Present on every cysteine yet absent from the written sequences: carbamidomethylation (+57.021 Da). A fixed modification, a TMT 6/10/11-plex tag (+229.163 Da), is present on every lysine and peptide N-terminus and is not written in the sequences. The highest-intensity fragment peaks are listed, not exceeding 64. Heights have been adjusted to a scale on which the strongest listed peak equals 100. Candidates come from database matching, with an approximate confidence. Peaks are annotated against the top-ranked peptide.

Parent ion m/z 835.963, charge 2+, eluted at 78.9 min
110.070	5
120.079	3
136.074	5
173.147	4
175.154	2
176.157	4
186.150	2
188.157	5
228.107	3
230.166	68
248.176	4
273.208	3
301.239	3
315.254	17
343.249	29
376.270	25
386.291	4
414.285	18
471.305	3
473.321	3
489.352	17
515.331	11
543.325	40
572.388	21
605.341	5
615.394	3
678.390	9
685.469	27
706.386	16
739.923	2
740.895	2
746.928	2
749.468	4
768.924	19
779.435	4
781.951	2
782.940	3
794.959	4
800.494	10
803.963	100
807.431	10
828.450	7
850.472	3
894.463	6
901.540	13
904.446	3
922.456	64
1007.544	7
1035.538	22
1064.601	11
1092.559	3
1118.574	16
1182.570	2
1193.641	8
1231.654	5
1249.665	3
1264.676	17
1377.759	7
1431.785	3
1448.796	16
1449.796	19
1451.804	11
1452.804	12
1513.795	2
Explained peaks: y1 = 376.270; y2 = 489.352; y4 = 749.468; b1 = 343.249; b2 = 414.285; b3 = 543.325; b4 = 706.386; b5 = 807.431; b6 = 922.456; b7 = 1035.538; b8 = 1182.570; y3-CH4SO = 572.388; y4-CH4SO = 685.469; y5-CH4SO = 800.494; y6-CH4SO = 901.540; y7-CH4SO = 1064.601; y8-CH4SO = 1193.641; y9-CH4SO = 1264.676; b6-H2O = 904.446; b8-CH4SO = 1118.574; b9-CH4SO = 1231.654; a1 = 315.254; a2 = 386.291; a3 = 515.331; a4 = 678.390; a5 = 779.435; a6 = 894.463; a7 = 1007.544; parent-CH4SO++ = 803.963; imm(Y) = 136.074; cleaved tag = 230.166
Candidate sequences:
* LAEYTDLM(ox)LK (0.99)
Modifications: oxidation on M8
Explained intensity: 78%
Bond coverage: 9 of 9
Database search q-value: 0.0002
Protein match: Calbindin (Calb1, P12658)
Stretches of unproven order: none

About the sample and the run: The sample is from Mus musculus. Conditions of this sample: run type: fraction series; material: striatum; mixed conditions: vehicle + L-dopa and sitagliptin + L-dopa; fraction: fraction 05. Proteins were subjected to digestion with trypsin. The instrument was Orbitrap Exploris 240, and the fragmentation method was HCD.